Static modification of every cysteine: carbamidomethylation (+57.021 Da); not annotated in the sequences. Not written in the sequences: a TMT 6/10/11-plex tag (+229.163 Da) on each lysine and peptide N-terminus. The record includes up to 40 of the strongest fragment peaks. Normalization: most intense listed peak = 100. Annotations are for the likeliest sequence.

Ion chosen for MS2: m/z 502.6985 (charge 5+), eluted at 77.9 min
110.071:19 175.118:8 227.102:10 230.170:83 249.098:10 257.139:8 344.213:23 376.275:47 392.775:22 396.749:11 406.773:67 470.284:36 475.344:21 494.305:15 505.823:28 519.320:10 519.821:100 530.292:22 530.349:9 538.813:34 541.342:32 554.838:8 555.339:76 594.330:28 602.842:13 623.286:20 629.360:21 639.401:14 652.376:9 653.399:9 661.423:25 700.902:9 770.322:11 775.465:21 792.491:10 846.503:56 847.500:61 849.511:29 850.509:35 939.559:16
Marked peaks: y1 (175.118); y4 (792.491); y4(2+) (396.749); y5 (939.559); y5(2+) (470.284); y6(2+) (538.813); y7(2+) (602.842); y8(2+) (652.376); y9(2+) (700.902); b3(2+) (406.773); b5(2+) (519.821); b6(2+) (555.339); b8(2+) (653.399); y4-NH3 (775.465); y7-NH3(2+) (594.330); int(PE) (227.102); H immonium (110.071); cleaved tag (230.170)
Candidates, best first: {"PQKPEAPVQHFYKPR": "99%"}
Formula: C109[13C]12H188N27[15N]3O27 | Monoisotopic mass: 2508.4574 Da | Share of listed intensity explained: 52% | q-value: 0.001

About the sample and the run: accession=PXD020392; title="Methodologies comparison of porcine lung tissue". Source species: Sus scrofa domesticus. The sample: material: lung tissue; tmt mix: control and hydrogen sulfide inhalation lung samples; fraction: fraction 4. The proteins underwent trypsin digestion. These are HCD spectra acquired on Orbitrap Fusion Lumos.